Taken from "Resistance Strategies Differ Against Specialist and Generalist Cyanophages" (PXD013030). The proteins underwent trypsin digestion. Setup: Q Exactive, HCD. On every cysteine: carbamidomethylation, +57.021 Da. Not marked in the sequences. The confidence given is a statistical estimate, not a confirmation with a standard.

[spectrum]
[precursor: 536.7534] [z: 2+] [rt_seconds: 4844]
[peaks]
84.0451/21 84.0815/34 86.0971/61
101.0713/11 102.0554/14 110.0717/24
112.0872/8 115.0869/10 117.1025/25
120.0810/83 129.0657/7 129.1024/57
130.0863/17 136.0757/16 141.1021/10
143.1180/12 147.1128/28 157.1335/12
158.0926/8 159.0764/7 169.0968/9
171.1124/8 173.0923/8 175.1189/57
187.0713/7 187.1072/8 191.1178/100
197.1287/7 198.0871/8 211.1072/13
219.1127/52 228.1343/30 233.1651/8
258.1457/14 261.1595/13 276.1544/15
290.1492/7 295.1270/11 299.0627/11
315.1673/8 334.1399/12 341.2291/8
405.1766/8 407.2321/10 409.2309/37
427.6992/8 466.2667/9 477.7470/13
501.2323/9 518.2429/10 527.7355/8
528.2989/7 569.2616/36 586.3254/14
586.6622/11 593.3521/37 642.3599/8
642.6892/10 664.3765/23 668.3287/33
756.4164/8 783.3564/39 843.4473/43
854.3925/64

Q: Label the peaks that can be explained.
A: [(175.1189, "y1"), (409.2309, "y3"), (569.2616, "y4"), (668.3287, "y5"), (783.3564, "y6"), (854.3925, "y7"), (427.6992, "y7++"), (501.2323, "y8++"), (219.1127, "b2"), (290.1492, "b3"), (405.1766, "b4"), (158.0926, "y1-NH3"), (191.1178, "a2"), (159.0764, "internal AD-CO"), (187.0713, "internal AD"), (334.1399, "internal FAD"), (110.0717, "imm(H)"), (112.0872, "imm(R-NH3)"), (120.0810, "imm(F)")]

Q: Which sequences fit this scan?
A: AFADVCPHR
Chance of being right: 99%

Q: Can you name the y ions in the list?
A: y1, y3, y4, y5, y6, y7 and y8.

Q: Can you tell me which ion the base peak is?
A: The identity of the m/z 191.1178 peak is a2: the first 2 residues (AF), charge 1+, minus CO.